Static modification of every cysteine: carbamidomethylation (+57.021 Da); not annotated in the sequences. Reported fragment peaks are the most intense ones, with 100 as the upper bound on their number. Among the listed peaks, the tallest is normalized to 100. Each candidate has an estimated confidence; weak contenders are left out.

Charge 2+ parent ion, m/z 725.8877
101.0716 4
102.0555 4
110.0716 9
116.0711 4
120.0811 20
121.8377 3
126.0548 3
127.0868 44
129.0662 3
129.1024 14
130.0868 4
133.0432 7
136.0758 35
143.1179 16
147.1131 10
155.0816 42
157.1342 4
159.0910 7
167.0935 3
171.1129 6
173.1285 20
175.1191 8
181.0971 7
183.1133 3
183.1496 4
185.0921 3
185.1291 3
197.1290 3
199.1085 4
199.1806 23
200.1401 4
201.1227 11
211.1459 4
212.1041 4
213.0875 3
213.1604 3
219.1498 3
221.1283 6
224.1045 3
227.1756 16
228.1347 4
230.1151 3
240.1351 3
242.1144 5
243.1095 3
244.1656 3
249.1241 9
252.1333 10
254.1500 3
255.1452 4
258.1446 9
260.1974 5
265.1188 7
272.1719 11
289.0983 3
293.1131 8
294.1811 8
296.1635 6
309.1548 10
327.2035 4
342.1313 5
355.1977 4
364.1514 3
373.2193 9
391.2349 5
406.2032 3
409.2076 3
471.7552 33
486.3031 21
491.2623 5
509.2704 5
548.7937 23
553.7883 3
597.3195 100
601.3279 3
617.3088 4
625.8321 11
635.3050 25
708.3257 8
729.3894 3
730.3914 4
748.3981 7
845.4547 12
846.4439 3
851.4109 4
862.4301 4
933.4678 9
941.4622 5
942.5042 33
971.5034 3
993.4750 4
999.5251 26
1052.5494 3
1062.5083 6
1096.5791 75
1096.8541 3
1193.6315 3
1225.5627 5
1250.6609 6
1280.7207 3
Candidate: SLGPPGPPFN[Deamidated]ITPR, confident
Mods: deamidation on N10
Theoretical neutral mass: 1449.7616 Da
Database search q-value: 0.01
Measured neutral mass: 1449.761 Da
Order taken from the database: S1-L2
Peaks accounted for:
y1 +R	175.1191
y2 +P	272.1719
y3 +T	373.2193
y4 +I	486.3031
y5 +N[Deamidated]	601.3279
y6 +F	748.3981
y7 +P	845.4547
y8 +P	942.5042
y8^2+	471.7552
y9 +G	999.5251
y10 +P	1096.5791
y10^2+	548.7937
y11 +P	1193.6315
y11^2+	597.3195
y12 +G	1250.6609
y12^2+	625.8321
b2 +SL	201.1227
b3 +G	258.1446
b4 +P	355.1977
b6 +PG	509.2704
y2-17	255.1452
y6-18	730.3914
b2-18	183.1133
b3-18	240.1351
b6-18	491.2623
a2	173.1285
a4	327.2035
GP-28 internal	127.0868
LG-28 internal	143.1179
GP internal	155.0816
LG internal	171.1129
TP-18 internal	181.0971
TP internal	199.1085
GPP internal	252.1333
GPPG internal	309.1548
F immonium	120.0811

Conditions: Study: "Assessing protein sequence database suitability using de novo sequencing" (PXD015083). The study evaluates automated de novo peptide sequencing as a way to judge whether tandem mass spectra contain peptide spectra and whether a protein sequence database suits a sample from unsequenced species or mixed communities. Various samples were analysed, including human cells, nematodes, insects, cave bear bone, fish hydrogel and glacial silt; this run is the ampullae of Lorenzini hydrogel from a little skate. The sample: organism: Leucoraja erinacea (little skate); material: ampullae of Lorenzini hydrogel; extract: tryptic digest, MCX solid phase extraction. Proteins were cut into peptides with trypsin. Spectra were acquired by HCD fragmentation.